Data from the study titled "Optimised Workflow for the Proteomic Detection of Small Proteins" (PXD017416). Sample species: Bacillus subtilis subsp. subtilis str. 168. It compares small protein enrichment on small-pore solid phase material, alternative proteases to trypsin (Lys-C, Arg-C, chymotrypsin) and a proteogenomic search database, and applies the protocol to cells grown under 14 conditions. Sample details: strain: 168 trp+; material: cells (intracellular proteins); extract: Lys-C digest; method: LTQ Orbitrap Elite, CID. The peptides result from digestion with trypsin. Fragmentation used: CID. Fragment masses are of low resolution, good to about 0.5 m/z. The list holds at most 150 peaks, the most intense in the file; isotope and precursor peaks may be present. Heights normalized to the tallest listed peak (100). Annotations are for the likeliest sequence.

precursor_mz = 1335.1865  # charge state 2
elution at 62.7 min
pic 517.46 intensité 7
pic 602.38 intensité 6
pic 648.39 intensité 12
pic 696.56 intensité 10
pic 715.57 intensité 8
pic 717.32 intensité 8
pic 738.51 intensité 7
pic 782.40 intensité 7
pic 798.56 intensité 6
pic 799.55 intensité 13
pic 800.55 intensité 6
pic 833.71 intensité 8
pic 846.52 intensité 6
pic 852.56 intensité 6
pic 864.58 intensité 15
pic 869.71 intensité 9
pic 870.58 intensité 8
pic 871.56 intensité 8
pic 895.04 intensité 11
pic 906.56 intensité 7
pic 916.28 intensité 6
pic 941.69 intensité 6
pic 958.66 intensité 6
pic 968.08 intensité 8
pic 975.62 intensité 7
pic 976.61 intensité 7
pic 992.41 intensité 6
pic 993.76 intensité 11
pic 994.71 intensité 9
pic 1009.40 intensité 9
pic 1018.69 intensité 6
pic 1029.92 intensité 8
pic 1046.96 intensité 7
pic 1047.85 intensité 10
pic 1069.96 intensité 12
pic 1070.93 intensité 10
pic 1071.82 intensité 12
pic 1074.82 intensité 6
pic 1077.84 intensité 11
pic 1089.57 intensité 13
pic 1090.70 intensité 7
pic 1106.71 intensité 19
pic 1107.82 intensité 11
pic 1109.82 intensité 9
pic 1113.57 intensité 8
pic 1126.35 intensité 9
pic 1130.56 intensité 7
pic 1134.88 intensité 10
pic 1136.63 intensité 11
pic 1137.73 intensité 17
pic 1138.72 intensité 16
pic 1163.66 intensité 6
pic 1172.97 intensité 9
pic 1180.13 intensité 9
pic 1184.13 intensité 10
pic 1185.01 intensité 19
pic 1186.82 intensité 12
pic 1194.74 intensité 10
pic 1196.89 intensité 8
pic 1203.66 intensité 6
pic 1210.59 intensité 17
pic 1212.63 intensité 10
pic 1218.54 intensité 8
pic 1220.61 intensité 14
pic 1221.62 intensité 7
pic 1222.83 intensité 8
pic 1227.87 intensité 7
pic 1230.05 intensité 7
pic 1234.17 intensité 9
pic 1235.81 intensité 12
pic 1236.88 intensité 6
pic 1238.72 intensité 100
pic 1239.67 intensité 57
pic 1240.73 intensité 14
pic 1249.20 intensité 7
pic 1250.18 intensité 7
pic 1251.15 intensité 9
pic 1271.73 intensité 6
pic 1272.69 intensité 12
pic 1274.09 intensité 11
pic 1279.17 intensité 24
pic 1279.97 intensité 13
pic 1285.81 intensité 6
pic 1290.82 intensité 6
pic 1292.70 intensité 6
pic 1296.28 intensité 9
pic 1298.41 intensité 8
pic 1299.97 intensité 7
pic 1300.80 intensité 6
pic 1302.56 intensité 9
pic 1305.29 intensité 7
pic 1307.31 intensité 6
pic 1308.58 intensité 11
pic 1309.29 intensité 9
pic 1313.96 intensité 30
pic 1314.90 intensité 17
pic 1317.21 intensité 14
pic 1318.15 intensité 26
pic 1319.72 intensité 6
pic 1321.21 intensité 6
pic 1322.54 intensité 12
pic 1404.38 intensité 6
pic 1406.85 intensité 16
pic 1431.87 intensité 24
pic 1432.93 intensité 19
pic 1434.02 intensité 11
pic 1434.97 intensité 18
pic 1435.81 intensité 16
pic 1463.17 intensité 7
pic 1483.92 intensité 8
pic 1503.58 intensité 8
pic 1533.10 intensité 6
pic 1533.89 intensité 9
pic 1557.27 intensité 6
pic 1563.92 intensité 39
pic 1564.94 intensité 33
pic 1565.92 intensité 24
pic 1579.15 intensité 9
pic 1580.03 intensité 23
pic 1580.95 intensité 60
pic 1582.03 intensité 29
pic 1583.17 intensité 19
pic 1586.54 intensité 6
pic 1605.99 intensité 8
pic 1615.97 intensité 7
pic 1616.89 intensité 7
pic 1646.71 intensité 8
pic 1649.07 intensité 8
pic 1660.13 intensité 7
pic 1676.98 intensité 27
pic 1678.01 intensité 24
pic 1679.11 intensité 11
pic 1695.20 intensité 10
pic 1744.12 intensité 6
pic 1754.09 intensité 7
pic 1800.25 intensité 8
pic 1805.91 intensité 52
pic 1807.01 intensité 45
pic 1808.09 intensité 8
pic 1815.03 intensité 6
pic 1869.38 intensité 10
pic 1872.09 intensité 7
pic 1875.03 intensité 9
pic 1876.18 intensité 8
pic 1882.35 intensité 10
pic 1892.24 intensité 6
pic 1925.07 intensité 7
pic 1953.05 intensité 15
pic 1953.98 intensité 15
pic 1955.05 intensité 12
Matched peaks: y7+ 864.58, y8+ +E 993.76, y9+ +L 1106.71, y10+ +E 1235.81, y12+ +PV 1431.87, y16+ 1875.03, b4+ 517.46, b5+ +M 648.39, b7+ +FG 852.56, b9+ +RE 1137.73, b10+ +T 1238.72, b12+ +PV 1434.97, b13+ +E 1563.92, b14+ +L 1676.98, b15+ +E 1805.91, b16+ +F 1953.05, y7-H2O+ 846.52, y8-H2O+ 975.62, y8-NH3+ 976.61, b10-H2O+ 1220.61, a12+ 1406.85, a16+ 1925.07, y9+ isotope 1107.82, b9+ isotope 1138.72, y10+ isotope 1236.88, b10+ isotope 1239.67, y12+ isotope 1432.93, b12+ isotope 1435.81, b13+ isotope 1564.94, b14+ isotope 1678.01, b15+ isotope 1807.01, y16+ isotope 1876.18, b16+ isotope 1953.98
Proposed peptides: {"[+57.0215]-VFVNMFGRETPVELEFTQIDKL": "20%", "VFVNM[+57.0215]FGRETPVELEFTQIDKL": "15%"}
Observed mass: 2668.358 Da